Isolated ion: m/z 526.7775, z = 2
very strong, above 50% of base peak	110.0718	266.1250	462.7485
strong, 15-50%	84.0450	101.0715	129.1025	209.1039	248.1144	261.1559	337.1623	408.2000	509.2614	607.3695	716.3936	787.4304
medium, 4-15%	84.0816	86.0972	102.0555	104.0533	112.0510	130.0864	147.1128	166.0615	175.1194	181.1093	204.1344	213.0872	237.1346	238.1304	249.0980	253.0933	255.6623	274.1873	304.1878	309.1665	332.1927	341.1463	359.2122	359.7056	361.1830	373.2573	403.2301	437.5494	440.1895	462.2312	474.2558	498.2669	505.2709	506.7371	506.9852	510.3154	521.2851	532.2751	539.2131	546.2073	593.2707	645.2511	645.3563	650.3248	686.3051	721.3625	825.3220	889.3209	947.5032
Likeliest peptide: GAHAAIEAAGGK
Confidence in the match: secure, 99%
Also possible: none in contention
Modified residues: none
Chemical formula: C44H73N15O15
Calculated mass: 1051.5411 Da
Mass error: -0.6 ppm
Intensity explained: 70%
Bonds covered: 11 of 11
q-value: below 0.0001
From protein: Large ribosomal subunit protein uL15 (rplO, Q7MYH0)
Location: 130-141
Species: Photorhabdus laumondii
Order not fixed by the main ion series: none
Fragment assignments:
- immonium H, 110.0718
- y10++, 462.7485
- b3, 266.1250
- y9, 787.4304
- y8, 716.3936
- b3-H2O, 248.1144
- b4, 337.1623
- y3, 261.1559
- a2, 101.0715
- immonium E-H2O, 84.0450
- y1-H2O, 129.1025
- internal AH, 209.1039
- b5, 408.2000
- y7, 645.3563
- y4, 332.1927
- y6, 532.2751
- immonium K-NH3, 84.0816
- y2, 204.1344
- y1, 147.1128
- y5, 403.2301
- y1-NH3, 130.0864
- internal AH-CO, 181.1093
- immonium L/I, 86.0972
- b8, 721.3625
- b6, 521.2851
- b8++, 361.1830
- a4, 309.1665
- a3, 238.1304
- b7, 650.3248
- immonium E, 102.0555
- y11++, 498.2669

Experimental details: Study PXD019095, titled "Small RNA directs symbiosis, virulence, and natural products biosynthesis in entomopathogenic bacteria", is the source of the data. Source species: Photorhabdus laumondii. Protease used: trypsin. Mass spectrometer: Q Exactive.